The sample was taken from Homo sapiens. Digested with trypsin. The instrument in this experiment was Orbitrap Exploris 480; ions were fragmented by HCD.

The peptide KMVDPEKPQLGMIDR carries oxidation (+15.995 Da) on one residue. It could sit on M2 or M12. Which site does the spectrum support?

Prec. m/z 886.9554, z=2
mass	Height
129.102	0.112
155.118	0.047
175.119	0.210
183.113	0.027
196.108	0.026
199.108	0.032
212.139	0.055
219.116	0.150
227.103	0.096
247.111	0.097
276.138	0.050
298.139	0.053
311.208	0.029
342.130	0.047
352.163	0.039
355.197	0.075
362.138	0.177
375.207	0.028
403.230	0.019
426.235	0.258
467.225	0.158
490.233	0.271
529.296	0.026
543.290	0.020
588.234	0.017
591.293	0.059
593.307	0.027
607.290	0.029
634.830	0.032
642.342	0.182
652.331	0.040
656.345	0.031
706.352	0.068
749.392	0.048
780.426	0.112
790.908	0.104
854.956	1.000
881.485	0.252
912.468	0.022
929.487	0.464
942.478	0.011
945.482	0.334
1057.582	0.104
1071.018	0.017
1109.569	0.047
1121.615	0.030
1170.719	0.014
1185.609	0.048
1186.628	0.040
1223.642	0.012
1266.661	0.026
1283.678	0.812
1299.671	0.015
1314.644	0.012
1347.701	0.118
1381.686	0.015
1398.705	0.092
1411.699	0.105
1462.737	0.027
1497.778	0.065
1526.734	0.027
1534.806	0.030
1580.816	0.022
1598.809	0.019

On the basis of b4 at 490.233, y8 at 929.487 and y11 at 1283.678, the site that fits is M2, not M12. Result: site M2, KM(ox)VDPEKPQLGMIDR.

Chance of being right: 99%
Peak labels: y1 at 175.119, int PE-CO at 199.108, b2-CH4SO at 212.139, int M(ox)V-CO at 219.116, int PE at 227.103, int M(ox)V at 247.111, b2 at 276.138, b3-CH4SO at 311.208, int DPE at 342.130, int PEK at 355.197, int M(ox)VD at 362.138, b3 at 375.207, y3 at 403.230, b4-CH4SO at 426.235, b4 at 490.233, y9++ at 529.296, y5 at 591.293, y11++ at 642.342, b6-CH4SO at 652.331, y13++ at 749.392, b7-CH4SO at 780.426, parent-CH4SO++ at 854.956, y8-NH3 at 912.468, y8 at 929.487, y9 at 1057.582, y10 at 1186.628, y11-NH3 at 1266.661, y11 at 1283.678, y12-NH3 at 1381.686, y12 at 1398.705, y13 at 1497.778, y14-CH4SO at 1580.816